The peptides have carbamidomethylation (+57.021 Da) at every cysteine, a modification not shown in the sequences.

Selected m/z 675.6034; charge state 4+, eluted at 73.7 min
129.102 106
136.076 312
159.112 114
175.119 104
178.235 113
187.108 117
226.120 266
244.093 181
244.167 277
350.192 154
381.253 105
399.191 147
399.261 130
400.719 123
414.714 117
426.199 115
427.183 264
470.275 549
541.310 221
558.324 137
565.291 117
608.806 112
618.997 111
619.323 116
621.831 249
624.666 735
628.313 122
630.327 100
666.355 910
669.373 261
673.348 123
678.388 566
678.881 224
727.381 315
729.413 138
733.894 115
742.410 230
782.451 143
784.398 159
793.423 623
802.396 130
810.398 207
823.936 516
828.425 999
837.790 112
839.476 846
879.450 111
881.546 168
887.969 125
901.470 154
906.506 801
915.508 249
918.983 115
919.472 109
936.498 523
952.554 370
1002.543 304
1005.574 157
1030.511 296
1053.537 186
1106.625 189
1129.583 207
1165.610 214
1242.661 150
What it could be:
  GGLDREVTPQYQLLVEVEDKGEPK (0.99)
Formula: C118H191N31O41; Backbone bonds with an ion: 15 of 23; Source protein: Protocadherin Fat 4 (Fat4, Q2PZL6); Protein's organism: Mus musculus; Measured neutral mass: 2698.384 Da; Stretches of unproven order: G1-E6, Q12-L13, K20-G21, P23-K24
Assigned peaks: 129.10 (y1-H2O) | 136.08 (Y immonium) | 187.11 (y3(2+)) | 226.12 (int(PQ)) | 244.17 (y2) | 414.71 (b8(2+)) | 558.32 (y5) | 565.29 (y10(2+)) | 608.81 (b11(2+)) | 621.83 (y11(2+)) | 624.67 (y16(3+)) | 628.31 (b6) | 630.33 (int(PQYQL)) | 669.37 (y12-H2O(2+)) | 673.35 (y6) | 727.38 (b7) | 733.89 (y13-NH3(2+)) | 742.41 (y13(2+)) | 784.40 (y7-H2O) | 802.40 (y7) | 810.40 (b8-H2O) | 823.94 (y14(2+)) | 828.43 (b8) | 879.45 (y15-NH3(2+)) | 887.97 (y15(2+)) | 901.47 (y8) | 936.50 (y16(2+)) | 1030.51 (y9) | 1053.54 (b10) | 1129.58 (y10) | 1242.66 (y11)
Further peaks fit a co-eluting peptide: LATLLGLQAPPTR [z=2] - 175.12 (y1) | 399.26 (b4) | 470.28 (y4) | 541.31 (y5) | 782.45 (y7) | 839.48 (y8) | 881.55 (b9)

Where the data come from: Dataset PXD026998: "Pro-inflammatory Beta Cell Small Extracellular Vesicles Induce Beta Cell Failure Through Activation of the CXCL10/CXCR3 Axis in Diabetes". Derived from Mus musculus. Conditions of this sample: strain: MIN6; material: small extracellular vesicles from beta cells; treatment: pro-inflammatory cytokines. Protein cleavage by trypsin. Recorded with HCD fragmentation (instrument: Orbitrap Fusion Lumos).